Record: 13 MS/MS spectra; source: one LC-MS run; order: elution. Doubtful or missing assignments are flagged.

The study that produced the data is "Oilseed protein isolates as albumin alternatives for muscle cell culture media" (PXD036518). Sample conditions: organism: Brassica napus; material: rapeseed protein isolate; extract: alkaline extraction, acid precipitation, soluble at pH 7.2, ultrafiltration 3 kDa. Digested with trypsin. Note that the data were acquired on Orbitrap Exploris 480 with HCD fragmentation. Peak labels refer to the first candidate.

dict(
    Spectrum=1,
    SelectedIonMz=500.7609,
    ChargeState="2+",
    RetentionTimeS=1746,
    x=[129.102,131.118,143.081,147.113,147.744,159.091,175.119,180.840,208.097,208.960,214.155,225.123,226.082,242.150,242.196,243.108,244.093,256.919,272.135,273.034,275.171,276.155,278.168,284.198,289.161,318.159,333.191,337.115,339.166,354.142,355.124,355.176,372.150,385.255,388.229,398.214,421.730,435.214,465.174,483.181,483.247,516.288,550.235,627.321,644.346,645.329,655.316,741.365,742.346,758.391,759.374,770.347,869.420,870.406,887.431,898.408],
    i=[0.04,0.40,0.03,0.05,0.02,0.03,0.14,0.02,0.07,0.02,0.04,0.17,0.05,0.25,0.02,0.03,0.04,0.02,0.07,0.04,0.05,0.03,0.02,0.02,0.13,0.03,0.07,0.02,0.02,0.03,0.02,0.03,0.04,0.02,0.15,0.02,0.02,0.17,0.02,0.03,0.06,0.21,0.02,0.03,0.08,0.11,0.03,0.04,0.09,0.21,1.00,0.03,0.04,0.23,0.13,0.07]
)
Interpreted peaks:
175.119,y1 +R
289.161,y2 +N
388.229,y3 +V
516.288,y4 +Q
644.346,y5 +Q
759.374,y6 +N[+0.9840]
887.431,y7 +Q
242.150,b2 +LQ
272.135,y2-NH3
627.321,y5-NH3
742.346,y6-NH3
870.406,y7-NH3
225.123,b2-NH3
339.166,b3-H2O
214.155,a2
244.093,int(QN[+0.9840])
372.150,int(QN[+0.9840]Q)
Best match: LQN[+0.9840]QQVNR
Estimated probability: 55%
Lower-ranked matches: LQNQ[+0.9840]QVNR (40%)
Positional isomers that this scan does not fully resolve.

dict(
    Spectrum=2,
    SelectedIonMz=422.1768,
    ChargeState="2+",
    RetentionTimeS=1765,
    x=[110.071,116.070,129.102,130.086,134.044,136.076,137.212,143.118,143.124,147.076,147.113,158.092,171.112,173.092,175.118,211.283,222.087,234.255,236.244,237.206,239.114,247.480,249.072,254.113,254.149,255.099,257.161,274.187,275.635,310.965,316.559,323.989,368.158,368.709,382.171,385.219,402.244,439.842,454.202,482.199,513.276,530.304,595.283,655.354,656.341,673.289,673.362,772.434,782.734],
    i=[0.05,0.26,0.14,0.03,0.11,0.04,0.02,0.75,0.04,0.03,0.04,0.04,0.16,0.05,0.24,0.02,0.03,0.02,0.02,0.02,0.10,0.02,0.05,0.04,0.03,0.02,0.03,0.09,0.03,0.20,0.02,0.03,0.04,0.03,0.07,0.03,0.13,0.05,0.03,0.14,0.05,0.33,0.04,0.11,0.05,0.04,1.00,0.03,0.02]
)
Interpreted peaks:
134.044,y1 +D
249.072,y2 +D
239.114,b2 +TH
368.158,b3 +E
482.199,b4 +N
595.283,b5 +I
454.202,a4
110.071,Imm-H
Best match: THENIDD
Estimated probability: 70%
Lower-ranked matches: something unlisted (30%)

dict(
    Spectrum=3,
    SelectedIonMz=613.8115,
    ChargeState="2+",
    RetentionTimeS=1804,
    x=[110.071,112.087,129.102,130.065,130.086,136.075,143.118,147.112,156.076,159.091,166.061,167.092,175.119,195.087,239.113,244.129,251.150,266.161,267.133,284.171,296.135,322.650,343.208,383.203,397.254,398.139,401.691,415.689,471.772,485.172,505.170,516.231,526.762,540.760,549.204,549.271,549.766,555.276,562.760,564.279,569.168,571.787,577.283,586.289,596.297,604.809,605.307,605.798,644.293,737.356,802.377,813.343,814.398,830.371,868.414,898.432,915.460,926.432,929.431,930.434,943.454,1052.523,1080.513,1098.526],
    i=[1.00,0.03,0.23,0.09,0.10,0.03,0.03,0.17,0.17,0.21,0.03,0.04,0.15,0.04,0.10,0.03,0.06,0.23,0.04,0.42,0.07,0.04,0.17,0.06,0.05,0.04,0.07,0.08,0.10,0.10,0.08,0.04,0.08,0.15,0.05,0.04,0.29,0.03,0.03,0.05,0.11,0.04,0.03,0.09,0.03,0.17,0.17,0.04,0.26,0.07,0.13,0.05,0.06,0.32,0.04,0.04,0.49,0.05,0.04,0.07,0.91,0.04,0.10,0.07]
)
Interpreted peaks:
147.112,y1 +K
284.171,y2 +H
397.254,y3 +L
516.231,b4
644.293,b5 +Q
322.650,b5^2+
830.371,b6 +W
415.689,b6^2+
943.454,b7 +L
1080.513,b8 +H
540.760,b8^2+
129.102,y1-H2O
130.086,y1-NH3
266.161,y2-H2O
813.343,b6-NH3
926.432,b7-NH3
802.377,a6
915.460,a7
1052.523,a8
604.809,prec-H2O^2+
251.150,int(LH)
110.071,Imm-H
112.087,Imm-R-NH3
159.091,Imm-W
605.307,prec-H2O^2+ 13C
Best match: RAC[+57.0215]QQWLHK
Estimated probability: 98%
Bonds covered: 5 of 8
Termini: one end was not made by the enzyme

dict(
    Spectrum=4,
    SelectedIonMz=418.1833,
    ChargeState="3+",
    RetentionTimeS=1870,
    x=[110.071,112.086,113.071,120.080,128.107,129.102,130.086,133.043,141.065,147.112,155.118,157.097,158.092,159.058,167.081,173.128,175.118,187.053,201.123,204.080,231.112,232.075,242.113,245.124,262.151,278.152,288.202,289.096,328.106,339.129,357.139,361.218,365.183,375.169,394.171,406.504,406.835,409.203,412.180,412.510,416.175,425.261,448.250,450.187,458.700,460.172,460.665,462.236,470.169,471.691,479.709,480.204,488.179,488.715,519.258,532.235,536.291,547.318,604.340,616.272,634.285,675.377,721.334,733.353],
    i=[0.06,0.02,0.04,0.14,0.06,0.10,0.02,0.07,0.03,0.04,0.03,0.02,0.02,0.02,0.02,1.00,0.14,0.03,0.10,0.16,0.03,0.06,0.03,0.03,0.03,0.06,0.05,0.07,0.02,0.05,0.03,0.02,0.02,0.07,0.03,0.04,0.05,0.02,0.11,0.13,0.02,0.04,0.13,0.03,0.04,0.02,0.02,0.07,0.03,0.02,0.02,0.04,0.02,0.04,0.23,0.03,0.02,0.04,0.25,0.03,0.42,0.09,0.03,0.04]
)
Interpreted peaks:
175.118,y1 +R
288.202,y2 +L
425.261,y3 +H
488.715,y7^2+
375.169,y8^3+ +F
158.092,y1-NH3
536.291,y4-NH3
416.175,y6-NH3^2+
479.709,y7-H2O^2+
480.204,y7-NH3^2+
412.180,prec-H2O^3+
412.510,prec-NH3^3+
110.071,Imm-H
112.086,Imm-R-NH3
120.080,Imm-F
Best match: EFQQEQHLR with a calcium ion in place of two protons (+37.947 Da); the site is not settled
Estimated probability: 50%
Lower-ranked matches: something unlisted (50%)

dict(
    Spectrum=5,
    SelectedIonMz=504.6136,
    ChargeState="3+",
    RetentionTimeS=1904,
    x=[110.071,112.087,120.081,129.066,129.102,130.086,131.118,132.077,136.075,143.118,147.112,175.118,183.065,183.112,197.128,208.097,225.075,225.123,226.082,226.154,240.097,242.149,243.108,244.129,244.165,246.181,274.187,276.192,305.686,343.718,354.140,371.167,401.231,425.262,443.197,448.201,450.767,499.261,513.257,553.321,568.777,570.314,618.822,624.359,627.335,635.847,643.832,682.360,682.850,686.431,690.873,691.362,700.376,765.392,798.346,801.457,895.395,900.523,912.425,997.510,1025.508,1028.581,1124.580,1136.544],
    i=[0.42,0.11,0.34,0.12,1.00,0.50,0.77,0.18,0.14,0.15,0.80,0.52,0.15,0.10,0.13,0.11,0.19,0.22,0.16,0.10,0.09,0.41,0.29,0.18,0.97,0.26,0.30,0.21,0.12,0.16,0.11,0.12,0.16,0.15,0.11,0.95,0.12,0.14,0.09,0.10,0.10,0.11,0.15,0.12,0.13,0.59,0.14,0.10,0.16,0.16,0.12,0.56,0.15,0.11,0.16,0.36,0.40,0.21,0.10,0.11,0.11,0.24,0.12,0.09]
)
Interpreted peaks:
147.112,y1 +K
246.181,y2 +V
686.431,y6
343.718,y6^2+
801.457,y7 +N[+0.9840]
401.231,y7^2+
900.523,y8 +V
450.767,y8^2+
1028.581,y9 +Q
635.847,y11^2+ +NQ
242.149,b2 +LQ
129.102,y1-H2O
130.086,y1-NH3
570.314,y10-NH3^2+
627.335,y11-NH3^2+
691.362,y12-NH3^2+
225.123,b2-NH3
1136.544,b10-NH3
568.777,b10-NH3^2+
371.167,int(QNQ)
443.197,int(N[+0.9840]RGN)
499.261,int(QVN[+0.9840]R)
112.087,Imm-R-NH3
Best match: LQNQQVN[+0.9840]RGNIVK
Estimated probability: 98%
Bonds covered: 7 of 12

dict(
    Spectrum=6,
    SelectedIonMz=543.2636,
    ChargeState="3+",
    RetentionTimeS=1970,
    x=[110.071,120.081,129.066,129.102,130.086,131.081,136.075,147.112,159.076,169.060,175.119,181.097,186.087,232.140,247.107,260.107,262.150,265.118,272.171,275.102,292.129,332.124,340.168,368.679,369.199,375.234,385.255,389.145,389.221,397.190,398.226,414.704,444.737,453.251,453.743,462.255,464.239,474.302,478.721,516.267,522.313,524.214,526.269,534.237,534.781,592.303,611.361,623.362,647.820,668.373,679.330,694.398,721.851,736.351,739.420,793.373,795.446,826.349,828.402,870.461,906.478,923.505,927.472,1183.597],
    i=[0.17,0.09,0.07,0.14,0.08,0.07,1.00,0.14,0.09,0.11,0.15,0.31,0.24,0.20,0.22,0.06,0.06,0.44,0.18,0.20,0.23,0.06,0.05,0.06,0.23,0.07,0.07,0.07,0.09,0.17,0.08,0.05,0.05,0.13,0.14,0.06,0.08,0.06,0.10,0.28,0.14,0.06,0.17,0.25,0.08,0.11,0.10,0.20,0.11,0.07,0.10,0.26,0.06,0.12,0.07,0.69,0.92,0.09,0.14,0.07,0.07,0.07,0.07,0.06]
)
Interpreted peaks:
175.119,y1 +R
262.150,y2 +S
375.234,y3 +I
474.302,y4 +V
611.361,y5 +H
739.420,y6 +Q
870.461,y7 +M
1183.597,y10 +GQQ
592.303,y10^2+
721.851,y12^2+ +MQ
186.087,b2 +GQ
647.820,y11-NH3^2+
169.060,b2-NH3
110.071,Imm-H
Best match: GQMQGQQMQHVISR
Estimated probability: 90%
Bonds covered: 9 of 13
Termini: one end was not made by the enzyme

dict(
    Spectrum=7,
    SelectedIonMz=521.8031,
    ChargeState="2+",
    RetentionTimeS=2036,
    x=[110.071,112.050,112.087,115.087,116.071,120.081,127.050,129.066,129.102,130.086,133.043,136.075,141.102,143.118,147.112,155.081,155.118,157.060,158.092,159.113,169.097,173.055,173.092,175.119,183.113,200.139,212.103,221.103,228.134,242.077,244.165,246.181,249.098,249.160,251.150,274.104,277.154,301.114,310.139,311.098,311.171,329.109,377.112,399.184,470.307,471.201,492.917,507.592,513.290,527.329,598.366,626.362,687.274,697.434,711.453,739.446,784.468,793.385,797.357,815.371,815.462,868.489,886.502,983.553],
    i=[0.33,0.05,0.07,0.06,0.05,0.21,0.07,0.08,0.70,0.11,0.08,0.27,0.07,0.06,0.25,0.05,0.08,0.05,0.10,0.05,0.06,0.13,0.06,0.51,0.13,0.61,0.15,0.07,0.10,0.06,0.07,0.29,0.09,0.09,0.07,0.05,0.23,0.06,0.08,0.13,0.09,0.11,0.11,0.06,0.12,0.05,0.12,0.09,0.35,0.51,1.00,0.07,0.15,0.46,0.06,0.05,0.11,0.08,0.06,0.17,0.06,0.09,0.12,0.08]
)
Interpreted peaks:
175.119,y1 +R
815.462,y7
886.502,y8 +A
626.362,b6
739.446,b7 +L
868.489,b8 +E
158.092,y1-NH3
598.366,a6
711.453,a7
513.290,prec-NH3^2+
112.087,Imm-R-NH3
Best match: RAEIVGLER
Estimated probability: 80%
Lower-ranked matches: something unlisted (20%)

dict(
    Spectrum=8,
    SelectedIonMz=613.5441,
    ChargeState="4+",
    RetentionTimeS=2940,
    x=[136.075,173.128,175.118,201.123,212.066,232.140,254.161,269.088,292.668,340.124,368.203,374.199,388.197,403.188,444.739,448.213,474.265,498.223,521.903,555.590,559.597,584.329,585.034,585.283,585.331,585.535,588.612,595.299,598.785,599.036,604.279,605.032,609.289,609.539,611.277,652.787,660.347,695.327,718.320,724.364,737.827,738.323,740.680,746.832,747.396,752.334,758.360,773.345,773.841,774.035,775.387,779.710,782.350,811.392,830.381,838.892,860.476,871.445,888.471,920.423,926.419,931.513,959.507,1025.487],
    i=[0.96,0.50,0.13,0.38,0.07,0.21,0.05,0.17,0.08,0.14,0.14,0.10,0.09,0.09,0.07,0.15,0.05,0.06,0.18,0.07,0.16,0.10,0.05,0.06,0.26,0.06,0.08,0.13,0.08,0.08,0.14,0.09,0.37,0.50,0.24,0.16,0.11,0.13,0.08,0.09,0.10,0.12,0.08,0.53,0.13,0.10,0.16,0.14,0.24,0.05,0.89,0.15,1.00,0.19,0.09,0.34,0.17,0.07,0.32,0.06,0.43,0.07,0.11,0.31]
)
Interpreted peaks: none
Best match: no peptide assigned

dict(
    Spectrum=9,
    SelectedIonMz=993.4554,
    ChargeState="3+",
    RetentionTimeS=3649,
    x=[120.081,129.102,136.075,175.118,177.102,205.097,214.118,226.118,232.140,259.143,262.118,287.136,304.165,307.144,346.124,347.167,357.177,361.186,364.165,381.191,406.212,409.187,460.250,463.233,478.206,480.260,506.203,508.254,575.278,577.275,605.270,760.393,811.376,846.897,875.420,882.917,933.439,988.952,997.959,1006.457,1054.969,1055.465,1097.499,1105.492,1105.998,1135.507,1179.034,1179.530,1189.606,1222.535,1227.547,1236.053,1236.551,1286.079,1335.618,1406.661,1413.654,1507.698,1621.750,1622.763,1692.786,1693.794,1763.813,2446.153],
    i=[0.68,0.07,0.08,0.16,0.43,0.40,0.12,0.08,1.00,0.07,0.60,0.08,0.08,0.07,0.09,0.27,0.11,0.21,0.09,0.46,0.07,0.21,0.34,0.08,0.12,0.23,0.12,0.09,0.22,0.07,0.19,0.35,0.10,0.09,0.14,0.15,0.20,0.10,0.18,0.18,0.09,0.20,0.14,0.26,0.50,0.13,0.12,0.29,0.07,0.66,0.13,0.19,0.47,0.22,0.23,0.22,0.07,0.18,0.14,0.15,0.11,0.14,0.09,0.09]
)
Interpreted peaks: none
Best match: none found

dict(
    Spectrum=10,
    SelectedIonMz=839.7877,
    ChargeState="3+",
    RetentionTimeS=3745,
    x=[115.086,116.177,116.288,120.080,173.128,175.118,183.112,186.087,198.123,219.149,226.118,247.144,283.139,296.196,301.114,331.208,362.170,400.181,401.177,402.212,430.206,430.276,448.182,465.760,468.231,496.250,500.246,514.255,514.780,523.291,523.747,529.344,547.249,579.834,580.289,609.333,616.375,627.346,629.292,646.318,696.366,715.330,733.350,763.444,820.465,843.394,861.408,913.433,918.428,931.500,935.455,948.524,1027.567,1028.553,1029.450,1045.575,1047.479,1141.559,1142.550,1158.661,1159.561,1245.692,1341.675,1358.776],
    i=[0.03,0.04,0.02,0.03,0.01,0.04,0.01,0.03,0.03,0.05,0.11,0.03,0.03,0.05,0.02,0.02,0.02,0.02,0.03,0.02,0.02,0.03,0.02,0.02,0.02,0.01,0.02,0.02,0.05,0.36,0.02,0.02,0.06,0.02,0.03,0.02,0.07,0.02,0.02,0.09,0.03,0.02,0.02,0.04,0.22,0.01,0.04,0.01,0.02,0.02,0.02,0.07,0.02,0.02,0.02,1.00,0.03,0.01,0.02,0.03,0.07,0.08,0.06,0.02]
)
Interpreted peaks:
175.118,y1 +R
331.208,y2 +K[+27.9949]
430.276,y3 +V
529.344,y4 +V
616.375,y5 +S
763.444,y6 +F
820.465,y7 +G
948.524,y8 +Q
1045.575,y9 +P
523.291,y9^2+
1158.661,y10 +I
579.834,y10^2+
1245.692,y11 +S
1358.776,y12 +L
247.144,b2 +VF
362.170,b3 +D
547.249,b5 +GQ
646.318,b6 +V
733.350,b7 +S
861.408,b8 +Q
918.428,b9 +G
1159.561,b11 +QL
931.500,y8-NH3
465.760,y8-H2O^2+
1027.567,y9-H2O
1028.553,y9-NH3
514.780,y9-NH3^2+
401.177,b4-H2O
629.292,b6-NH3
843.394,b8-H2O
1141.559,b11-H2O
1142.550,b11-NH3
1341.675,b13-H2O
219.149,a2
186.087,int(GQ)
198.123,int(PQ-CO)
226.118,int(PQ)
283.139,int(PQG)
301.114,int(DGQ)
400.181,int(DGQV)
430.206,int(PQGF)
448.182,int(FDGQ)
120.080,Imm-F
Best match: VFDGQVSQGQLLSIPQGFSVVK[+27.9949]R
Estimated probability: 90%
Bonds covered: 19 of 22

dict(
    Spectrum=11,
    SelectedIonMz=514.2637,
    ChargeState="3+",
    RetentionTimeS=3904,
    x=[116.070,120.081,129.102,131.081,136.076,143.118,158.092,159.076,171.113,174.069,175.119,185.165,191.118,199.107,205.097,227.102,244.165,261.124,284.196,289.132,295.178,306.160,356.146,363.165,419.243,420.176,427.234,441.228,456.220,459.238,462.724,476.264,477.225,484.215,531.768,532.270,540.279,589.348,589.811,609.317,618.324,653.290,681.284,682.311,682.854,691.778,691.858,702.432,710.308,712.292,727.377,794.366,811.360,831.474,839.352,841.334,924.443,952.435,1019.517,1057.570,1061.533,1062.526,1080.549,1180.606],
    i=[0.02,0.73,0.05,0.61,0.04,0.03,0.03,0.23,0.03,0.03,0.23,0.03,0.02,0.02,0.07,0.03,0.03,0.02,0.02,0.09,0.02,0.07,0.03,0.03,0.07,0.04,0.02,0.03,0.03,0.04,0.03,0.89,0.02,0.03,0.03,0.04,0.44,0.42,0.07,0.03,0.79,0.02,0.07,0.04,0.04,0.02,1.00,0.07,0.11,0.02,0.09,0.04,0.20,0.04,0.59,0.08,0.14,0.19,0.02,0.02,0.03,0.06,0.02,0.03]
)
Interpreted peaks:
175.119,y1 +R
306.160,y2 +M
419.243,y3 +L
476.264,y4 +G
589.348,y5 +I
295.178,y5^2+
702.432,y6 +I
831.474,y7 +E
540.279,y9^2+ +PE[+21.9819]
589.811,y10^2+ +V
618.324,y11^2+ +G
691.858,y12^2+ +F
727.377,y13^2+ +A
159.076,b2 +SA
363.165,b4 +FG
710.308,b7 +VPE[+21.9819]
839.352,b8 +E
952.435,b9 +I
158.092,y1-NH3
289.132,y2-NH3
459.238,y4-NH3
1061.533,y9-H2O
1062.526,y9-NH3
531.768,y9-NH3^2+
609.317,y11-H2O^2+
682.854,y12-H2O^2+
131.081,a2
682.311,a7
811.360,a8
924.443,a9
143.118,int(IG-CO)
171.113,int(IG)
205.097,int(FG)
284.196,int(IIG)
120.081,Imm-F
532.270,y9-NH3^2+ 13C
Best match: SAFGVPEEIIGLMR with a sodium ion in place of a proton (+21.982 Da) (unlocalised)
Estimated probability: 90%

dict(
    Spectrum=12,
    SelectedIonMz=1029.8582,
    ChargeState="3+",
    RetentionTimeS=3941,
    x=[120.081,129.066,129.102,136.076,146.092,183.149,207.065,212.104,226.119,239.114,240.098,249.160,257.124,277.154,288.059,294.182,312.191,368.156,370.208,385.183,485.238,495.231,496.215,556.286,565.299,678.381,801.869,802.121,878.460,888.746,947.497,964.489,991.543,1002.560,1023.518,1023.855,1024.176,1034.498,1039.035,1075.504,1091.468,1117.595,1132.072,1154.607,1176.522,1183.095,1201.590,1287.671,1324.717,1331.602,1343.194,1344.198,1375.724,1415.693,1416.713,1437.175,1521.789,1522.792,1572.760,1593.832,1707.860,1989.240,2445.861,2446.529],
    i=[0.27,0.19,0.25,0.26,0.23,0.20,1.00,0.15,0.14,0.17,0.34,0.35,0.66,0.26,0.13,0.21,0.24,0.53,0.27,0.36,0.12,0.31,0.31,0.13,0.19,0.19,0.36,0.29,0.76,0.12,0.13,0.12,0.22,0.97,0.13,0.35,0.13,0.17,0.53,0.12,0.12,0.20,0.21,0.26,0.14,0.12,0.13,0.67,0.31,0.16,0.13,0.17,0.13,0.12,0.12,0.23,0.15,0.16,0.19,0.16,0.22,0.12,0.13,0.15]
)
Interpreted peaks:
294.182,y2 +FK
565.299,y5 +AEA
678.381,y6 +I
1002.560,y9 +PNI
1117.595,y10 +D
1521.789,y14
1707.860,y16 +N[+0.9840]A
1039.035,y20^2+
1132.072,y21^2+ +W
257.124,b2 +QQ
385.183,b3 +Q
129.102,y1-H2O
277.154,y2-NH3
1343.194,y25-NH3^2+
239.114,b2-H2O
240.098,b2-NH3
368.156,b3-NH3
495.231,b4-H2O
496.215,b4-NH3
1034.498,b19-NH3^2+
1023.518,prec-H2O^3+
1023.855,prec-NH3^3+
212.104,int(PN)
226.119,int(QP)
312.191,int(PLT)
370.208,int(PSGK)
485.238,int(PSGKN[+0.9840])
120.081,Imm-F
1522.792,y14 13C
Best match: QQQQPLTWPSGKN[+0.9840]AFSGIDPNIIAEAFK via the M+1 peak
Estimated probability: 90%
Bonds covered: 11 of 27

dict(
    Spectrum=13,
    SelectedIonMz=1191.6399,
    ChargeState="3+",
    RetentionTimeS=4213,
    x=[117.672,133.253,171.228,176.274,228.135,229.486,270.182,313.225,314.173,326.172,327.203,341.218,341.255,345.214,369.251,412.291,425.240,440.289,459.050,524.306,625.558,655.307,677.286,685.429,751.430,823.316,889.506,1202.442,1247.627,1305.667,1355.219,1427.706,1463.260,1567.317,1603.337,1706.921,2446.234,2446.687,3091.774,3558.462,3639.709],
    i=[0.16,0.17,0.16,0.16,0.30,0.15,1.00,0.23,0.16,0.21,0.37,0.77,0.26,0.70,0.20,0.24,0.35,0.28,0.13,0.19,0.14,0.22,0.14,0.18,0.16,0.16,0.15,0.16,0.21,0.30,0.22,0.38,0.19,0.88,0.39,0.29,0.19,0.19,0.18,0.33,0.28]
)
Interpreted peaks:
345.214,y3 +PTK
685.429,y6 +LNI
1706.921,y15
1305.667,y24^2+
1567.317,y29^2+
270.182,b3 +VGL
369.251,b4 +V
440.289,b5 +A
327.203,y3-H2O
1247.627,y23-NH3^2+
341.255,a4
412.291,a5
228.135,int(VQ)
314.173,int(DVV)
326.172,int(PID)
341.218,int(QVL)
425.240,int(PIDV)
524.306,int(PIDVV)
Best match: VGLVAPIDVVVQPGNTGLDPSQTSFFQVLNIPTK + a sodium ion in place of a proton (+21.982 Da) (site open)
Estimated probability: 40%
Lower-ranked matches: something unlisted (60%)